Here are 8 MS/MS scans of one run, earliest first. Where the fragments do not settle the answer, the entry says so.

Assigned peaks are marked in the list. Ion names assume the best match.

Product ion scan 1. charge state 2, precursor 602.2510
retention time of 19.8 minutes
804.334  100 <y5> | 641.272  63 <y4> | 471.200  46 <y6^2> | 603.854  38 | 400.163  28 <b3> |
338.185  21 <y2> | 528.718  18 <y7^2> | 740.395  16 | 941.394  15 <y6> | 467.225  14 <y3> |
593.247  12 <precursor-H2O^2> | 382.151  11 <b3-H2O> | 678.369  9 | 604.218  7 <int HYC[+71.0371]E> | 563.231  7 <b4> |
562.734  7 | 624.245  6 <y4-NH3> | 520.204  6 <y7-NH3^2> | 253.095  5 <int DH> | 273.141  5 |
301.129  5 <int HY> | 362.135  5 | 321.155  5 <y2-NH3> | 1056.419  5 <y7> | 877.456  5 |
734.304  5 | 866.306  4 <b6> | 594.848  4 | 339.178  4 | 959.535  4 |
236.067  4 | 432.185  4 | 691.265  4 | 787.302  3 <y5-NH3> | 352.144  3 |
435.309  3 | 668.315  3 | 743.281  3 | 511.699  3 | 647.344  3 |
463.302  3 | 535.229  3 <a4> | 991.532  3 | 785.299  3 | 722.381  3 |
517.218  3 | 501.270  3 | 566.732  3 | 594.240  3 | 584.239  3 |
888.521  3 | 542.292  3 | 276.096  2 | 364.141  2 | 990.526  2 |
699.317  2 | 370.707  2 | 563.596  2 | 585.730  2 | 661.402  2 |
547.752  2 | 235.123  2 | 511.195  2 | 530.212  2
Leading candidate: FDHYC[+71.0371]EYR, 0.99

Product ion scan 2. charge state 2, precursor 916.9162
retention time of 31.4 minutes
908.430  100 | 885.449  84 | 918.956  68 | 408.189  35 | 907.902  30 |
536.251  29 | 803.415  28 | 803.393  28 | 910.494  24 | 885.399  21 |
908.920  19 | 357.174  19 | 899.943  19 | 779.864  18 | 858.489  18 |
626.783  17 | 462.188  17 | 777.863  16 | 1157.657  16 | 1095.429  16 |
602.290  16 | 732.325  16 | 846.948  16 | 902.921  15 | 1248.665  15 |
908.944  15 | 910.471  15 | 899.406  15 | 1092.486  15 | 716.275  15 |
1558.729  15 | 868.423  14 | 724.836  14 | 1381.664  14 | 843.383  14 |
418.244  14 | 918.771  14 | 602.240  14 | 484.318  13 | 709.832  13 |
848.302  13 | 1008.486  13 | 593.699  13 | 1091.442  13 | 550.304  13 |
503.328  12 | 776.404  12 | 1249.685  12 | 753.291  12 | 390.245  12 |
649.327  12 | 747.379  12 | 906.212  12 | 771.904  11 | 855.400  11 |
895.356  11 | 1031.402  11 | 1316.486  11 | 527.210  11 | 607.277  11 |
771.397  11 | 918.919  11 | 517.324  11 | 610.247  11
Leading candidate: no confident match

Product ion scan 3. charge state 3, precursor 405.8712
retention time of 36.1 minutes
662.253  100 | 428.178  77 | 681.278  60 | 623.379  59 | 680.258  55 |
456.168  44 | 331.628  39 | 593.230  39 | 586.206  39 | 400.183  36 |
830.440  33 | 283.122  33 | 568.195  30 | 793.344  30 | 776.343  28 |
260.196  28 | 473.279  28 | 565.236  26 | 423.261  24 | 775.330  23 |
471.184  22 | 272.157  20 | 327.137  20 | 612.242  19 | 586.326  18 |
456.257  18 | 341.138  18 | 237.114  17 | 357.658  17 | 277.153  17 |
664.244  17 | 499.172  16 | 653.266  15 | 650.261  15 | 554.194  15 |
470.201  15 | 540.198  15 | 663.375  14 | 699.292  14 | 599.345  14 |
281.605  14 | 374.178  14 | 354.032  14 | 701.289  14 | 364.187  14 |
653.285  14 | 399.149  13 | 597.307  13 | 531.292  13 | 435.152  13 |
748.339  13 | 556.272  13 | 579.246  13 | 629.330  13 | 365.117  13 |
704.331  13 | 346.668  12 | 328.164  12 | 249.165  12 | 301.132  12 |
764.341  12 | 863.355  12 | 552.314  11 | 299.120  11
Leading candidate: unknown

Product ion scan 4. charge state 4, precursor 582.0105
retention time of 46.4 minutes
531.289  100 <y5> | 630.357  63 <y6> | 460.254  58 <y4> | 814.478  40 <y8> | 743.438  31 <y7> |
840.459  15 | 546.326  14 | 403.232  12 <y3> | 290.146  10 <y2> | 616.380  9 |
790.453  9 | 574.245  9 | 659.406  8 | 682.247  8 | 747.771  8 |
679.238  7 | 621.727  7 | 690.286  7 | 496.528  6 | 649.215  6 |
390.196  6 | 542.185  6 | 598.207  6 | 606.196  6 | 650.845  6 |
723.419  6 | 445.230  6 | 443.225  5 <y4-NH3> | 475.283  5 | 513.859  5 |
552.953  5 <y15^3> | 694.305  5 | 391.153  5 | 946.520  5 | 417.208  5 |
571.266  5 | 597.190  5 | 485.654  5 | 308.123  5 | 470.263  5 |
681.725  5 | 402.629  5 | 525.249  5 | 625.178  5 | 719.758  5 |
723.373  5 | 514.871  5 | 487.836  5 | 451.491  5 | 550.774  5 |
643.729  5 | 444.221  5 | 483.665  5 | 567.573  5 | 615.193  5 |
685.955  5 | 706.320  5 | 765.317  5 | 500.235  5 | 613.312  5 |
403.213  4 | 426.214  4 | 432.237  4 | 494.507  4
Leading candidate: NIDDGTSDRPYSHALVAGIDR, carrying an iron(III) ion in place of three protons (+52.911 Da) at an undetermined site, 0.40 or something unlisted, 0.60

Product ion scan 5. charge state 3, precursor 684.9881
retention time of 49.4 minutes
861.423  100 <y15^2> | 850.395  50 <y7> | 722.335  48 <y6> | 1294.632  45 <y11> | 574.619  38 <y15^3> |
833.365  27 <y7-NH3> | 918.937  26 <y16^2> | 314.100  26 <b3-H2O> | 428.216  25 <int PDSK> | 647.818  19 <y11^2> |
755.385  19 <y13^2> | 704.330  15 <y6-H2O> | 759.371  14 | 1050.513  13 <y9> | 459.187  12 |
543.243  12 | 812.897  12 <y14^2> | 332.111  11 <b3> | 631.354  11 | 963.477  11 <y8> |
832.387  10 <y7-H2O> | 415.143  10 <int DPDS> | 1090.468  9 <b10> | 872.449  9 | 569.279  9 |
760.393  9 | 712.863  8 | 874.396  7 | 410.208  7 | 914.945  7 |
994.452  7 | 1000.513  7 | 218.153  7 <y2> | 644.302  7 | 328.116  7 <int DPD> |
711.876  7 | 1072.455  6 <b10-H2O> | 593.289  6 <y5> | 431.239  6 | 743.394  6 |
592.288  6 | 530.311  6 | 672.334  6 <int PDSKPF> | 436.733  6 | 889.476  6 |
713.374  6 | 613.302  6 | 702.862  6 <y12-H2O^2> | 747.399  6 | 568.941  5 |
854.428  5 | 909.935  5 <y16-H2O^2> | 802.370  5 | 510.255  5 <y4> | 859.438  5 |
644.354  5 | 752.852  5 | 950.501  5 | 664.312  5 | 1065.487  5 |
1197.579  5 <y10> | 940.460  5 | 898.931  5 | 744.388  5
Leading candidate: DTDPDSKPFSLQET[-18.0106]YEAK, 0.75 or DTDPDSKPFSLQE[-18.0106]TYEAK, 0.10 or something unlisted, 0.15

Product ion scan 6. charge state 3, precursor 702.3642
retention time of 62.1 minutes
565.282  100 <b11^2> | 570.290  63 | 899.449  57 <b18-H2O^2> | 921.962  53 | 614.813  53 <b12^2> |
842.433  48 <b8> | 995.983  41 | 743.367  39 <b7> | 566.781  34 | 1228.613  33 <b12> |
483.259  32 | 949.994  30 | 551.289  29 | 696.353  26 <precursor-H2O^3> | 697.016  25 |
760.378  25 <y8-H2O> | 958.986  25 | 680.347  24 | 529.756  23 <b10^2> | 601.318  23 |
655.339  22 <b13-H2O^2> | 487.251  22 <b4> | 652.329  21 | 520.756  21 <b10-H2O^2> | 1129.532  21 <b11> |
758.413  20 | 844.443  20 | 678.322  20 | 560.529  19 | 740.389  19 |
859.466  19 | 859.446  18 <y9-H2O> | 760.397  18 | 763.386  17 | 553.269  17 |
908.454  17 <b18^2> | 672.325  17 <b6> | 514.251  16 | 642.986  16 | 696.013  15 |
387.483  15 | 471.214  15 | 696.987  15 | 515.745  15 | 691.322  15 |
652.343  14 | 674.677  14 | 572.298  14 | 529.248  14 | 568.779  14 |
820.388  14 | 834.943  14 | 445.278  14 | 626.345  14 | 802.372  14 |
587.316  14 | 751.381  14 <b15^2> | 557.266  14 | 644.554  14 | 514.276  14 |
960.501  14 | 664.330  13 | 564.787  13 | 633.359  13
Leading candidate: TKEQANAVSEAVVSSVNTVAT, 0.90

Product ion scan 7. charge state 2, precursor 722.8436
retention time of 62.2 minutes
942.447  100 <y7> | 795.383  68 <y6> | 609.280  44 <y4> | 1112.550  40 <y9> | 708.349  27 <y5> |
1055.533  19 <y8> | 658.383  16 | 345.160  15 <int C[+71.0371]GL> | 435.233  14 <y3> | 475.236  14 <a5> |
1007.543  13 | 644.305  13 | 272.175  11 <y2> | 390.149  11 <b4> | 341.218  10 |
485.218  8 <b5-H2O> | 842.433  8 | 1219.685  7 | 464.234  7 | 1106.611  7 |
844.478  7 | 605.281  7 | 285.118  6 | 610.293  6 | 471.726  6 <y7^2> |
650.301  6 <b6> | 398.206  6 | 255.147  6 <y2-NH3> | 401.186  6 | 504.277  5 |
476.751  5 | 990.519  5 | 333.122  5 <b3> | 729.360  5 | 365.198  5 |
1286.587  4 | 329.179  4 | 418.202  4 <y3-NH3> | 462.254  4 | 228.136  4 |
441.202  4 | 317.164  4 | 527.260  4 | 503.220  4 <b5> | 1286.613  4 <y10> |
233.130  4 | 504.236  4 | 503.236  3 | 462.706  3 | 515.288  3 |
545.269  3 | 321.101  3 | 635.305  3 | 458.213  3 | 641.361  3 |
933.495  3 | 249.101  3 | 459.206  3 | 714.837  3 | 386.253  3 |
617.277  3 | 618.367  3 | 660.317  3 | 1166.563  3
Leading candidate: SAC[+71.0371]GLFSVC[+71.0371]YPR, 0.99

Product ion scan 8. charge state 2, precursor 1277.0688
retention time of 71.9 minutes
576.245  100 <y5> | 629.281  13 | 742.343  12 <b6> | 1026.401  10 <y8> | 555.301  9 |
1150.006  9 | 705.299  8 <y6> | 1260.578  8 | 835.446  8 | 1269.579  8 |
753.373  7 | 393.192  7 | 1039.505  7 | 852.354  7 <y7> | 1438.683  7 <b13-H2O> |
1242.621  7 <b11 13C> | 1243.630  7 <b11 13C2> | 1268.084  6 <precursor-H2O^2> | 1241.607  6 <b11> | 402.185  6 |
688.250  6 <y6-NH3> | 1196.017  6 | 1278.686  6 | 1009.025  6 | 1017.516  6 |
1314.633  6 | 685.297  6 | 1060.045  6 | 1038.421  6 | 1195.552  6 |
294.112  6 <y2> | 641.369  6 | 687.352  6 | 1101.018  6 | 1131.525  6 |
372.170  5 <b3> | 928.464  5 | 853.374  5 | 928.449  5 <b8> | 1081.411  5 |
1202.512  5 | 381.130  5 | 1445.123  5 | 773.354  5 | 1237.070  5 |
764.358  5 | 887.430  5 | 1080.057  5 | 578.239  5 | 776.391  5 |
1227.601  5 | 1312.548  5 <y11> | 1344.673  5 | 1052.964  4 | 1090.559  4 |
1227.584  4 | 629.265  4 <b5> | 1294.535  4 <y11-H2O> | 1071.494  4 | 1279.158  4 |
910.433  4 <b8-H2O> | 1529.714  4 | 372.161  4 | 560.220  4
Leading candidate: AYHEQLSVAEITNAC[+71.0371]FEPANQM[+15.9949], 0.90

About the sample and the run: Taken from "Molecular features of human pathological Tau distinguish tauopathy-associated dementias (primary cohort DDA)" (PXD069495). Organism: Homo sapiens. Protease for the digest: trypsin. Measurements were performed with timsTOF Pro as the instrument.